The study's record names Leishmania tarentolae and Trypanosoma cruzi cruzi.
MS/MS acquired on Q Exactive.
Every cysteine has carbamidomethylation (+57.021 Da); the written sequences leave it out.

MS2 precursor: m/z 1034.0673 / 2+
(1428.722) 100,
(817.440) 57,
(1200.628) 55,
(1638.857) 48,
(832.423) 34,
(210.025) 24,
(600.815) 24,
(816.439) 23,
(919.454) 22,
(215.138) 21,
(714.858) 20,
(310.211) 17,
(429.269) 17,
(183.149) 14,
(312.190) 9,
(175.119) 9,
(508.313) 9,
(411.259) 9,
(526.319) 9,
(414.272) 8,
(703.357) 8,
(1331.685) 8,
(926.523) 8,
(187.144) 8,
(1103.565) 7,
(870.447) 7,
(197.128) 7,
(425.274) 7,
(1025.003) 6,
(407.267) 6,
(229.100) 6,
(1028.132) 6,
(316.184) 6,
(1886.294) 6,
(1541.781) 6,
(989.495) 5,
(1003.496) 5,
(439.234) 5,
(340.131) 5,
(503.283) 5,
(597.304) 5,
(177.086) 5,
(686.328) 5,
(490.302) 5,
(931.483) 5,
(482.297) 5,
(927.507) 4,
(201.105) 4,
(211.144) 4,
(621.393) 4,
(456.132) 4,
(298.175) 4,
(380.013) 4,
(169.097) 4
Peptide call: LTITPIPMPALSPTMEK[Acetyl]GK
Certainty: 0.95
Other possibilities: n/a
Molecular formula: C93H159N21O27S2
Annotation:
y4+	503.28
y7+	832.42
y8+	919.45
y10+	1103.57
y11+	1200.63
y11++	600.82
y12+	1331.69
y13+	1428.72
y13++	714.86
y14+	1541.78
y15+	1638.86
y16++	870.45
b2+	215.14
b4+	429.27
b5+	526.32
b2-H2O+	197.13
b3-H2O+	310.21
b4-H2O+	411.26
b5-H2O+	508.31
b6-H2O+	621.39
a2+	187.14
int. PA	169.10
int. PI-CO	183.15
int. PM-CO	201.11
int. PI	211.14
int. PM	229.10
int. LSP	298.18
int. ITP	312.19
int. TIT	316.18
int. ITPI	425.27
int. PIPM	439.23
int. PMPALS	597.30